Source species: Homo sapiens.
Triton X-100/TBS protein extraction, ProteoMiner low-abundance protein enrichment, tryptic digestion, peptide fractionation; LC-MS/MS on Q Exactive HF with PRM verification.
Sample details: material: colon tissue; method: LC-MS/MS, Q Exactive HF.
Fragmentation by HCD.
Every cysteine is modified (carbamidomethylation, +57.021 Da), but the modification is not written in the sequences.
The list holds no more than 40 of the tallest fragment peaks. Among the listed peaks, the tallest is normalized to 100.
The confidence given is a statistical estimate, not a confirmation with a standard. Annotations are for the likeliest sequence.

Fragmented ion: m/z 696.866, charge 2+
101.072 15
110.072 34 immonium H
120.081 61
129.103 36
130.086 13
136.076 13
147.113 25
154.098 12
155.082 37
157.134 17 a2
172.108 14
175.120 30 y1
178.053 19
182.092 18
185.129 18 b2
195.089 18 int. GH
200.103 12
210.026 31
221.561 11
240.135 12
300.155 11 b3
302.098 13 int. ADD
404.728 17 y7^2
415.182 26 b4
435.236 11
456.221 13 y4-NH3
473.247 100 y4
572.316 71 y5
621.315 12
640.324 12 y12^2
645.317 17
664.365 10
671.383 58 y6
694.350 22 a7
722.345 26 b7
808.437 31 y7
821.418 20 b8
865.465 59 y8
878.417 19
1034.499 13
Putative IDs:
* LADDLGHVVPNSR (confidence 99%)
Mods: none; Intensity explained: 59%; Taxon: Homo sapiens; Measured neutral mass: 1391.717 Da